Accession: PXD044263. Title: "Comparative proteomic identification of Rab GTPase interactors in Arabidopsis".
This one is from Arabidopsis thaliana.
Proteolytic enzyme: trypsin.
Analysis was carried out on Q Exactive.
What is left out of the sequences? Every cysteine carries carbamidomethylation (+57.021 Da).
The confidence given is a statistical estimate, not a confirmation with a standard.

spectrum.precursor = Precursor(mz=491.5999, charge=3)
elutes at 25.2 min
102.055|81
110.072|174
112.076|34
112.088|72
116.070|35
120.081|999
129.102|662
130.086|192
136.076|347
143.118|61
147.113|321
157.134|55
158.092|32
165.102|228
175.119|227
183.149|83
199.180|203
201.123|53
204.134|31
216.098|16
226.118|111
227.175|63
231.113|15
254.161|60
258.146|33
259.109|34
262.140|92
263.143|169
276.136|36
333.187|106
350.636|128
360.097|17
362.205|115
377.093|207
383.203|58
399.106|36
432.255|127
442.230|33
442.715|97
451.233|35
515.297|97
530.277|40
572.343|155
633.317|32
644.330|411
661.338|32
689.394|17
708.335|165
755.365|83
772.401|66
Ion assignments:
ion	m/z
y(1) +K	147.113
y(3) +SQ	362.205
y(5) +PI	572.343
b(2) +RP	254.161
b(3) +E	383.203
b(4) +F	530.277
b(6) +NK	772.401
b(7)++ +E	451.233
y(1)-H2O	129.102
y(1)-NH3	130.086
y(2)-NH3	258.146
b(7)-H2O++	442.230
b(7)-NH3++	442.715
imm(E)	102.055
imm(R-NH3)	112.088
imm(F)	120.081
Rank 1: RPEFNKEPISQK
Confidence in the match: 99%
Not ruled out: none close
Chemical formula: C65H105N19O20
Monoisotopic mass: 1471.7783 Da
Mass error: -0.3 ppm
Protein match: Probable protein phosphatase 2C 42 (PP2C42, Q0V7V2)
Location: 244-255
Organism: Arabidopsis thaliana
Neutral mass: 1471.778 Da
Residues the ladder does not order: R1-P2, N5-K6, P8-I9, S10-Q11